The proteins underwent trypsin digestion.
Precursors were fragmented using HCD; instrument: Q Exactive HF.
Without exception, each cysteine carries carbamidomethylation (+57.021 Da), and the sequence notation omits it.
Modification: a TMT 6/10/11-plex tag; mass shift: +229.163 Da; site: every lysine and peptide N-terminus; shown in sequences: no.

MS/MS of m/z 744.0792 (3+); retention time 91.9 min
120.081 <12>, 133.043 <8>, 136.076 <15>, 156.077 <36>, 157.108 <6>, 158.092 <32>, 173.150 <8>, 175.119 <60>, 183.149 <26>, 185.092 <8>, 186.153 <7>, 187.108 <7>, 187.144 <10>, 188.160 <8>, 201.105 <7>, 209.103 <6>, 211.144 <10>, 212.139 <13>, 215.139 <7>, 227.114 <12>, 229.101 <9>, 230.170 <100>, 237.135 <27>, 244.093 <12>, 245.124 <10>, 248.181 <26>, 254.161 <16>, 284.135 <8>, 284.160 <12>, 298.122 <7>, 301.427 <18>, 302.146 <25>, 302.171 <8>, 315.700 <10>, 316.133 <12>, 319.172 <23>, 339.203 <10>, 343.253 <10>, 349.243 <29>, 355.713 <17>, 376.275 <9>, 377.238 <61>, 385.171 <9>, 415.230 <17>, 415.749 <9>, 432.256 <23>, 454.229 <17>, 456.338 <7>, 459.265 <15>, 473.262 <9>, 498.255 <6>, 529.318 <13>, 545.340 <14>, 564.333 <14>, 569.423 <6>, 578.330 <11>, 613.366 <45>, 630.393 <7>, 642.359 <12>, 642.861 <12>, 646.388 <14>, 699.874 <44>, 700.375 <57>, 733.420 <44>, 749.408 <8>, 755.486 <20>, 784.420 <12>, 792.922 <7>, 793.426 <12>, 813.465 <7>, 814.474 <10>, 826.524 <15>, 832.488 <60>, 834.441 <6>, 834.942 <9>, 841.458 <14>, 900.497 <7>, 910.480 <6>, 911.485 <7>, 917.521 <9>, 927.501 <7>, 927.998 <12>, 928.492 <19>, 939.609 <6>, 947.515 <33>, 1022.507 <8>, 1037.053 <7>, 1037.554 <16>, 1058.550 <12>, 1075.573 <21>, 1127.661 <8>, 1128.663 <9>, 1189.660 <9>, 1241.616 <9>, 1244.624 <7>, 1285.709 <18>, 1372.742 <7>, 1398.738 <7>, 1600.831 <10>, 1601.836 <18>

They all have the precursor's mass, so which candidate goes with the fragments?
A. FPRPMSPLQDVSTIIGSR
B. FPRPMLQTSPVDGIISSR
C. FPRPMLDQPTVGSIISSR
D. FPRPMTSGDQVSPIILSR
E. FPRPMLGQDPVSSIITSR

A, that is, FPRPMSPLQDVSTIIGSR. Number of matched b and y ions: 23 for A, 7 for B, 7 for C, 10 for D and 7 for E.

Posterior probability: 0.99
Assigned peaks: 120.08 -> immonium F, 157.11 -> y1-H2O, 158.09 -> y1-NH3, 175.12 -> y1, 183.15 -> internal-PL-CO, 185.09 -> internal-SP, 187.11 -> internal-VS, 187.14 -> internal-TI-CO, 201.11 -> internal-PM-CO, 211.14 -> internal-PL, 215.14 -> internal-TI, 229.10 -> internal-PM, 230.17 -> intact tag, 244.09 -> internal-QD, 245.12 -> y2-NH3, 254.16 -> internal-PR, 284.16 -> internal-STI-H2O, 298.12 -> internal-PMS-H2O, 302.15 -> y3-NH3, 302.17 -> internal-STI, 315.70 -> b3++, 316.13 -> internal-PMS, 319.17 -> y3, 339.20 -> internal-PLQ, 349.24 -> a1, 355.71 -> b4-NH3++, 377.24 -> b1, 415.23 -> y4-NH3, 432.26 -> y4, 454.23 -> internal-PLQD, 473.26 -> b6++, 545.34 -> y5, 578.33 -> b8++, 613.37 -> b3-NH3, 630.39 -> b3, 642.36 -> b9++, 642.86 -> b9++ iso1, 646.39 -> y6, 699.87 -> b10++, 700.38 -> b10++ iso1, 733.42 -> y7, 749.41 -> b11++, 792.92 -> b12++, 793.43 -> b12++ iso1, 814.47 -> y8-H2O, 832.49 -> y8, 834.44 -> b13-H2O++, 834.94 -> b13-H2O++ iso1, 841.46 -> b5-NH3, 927.50 -> y17++, 928.00 -> y17++ iso1, 928.49 -> b6-NH3, 947.52 -> y9, 1058.55 -> y10-NH3, 1075.57 -> y10, 1285.71 -> y12, 1372.74 -> y13, 1398.74 -> b10, 1600.83 -> y15, 1601.84 -> y15 iso1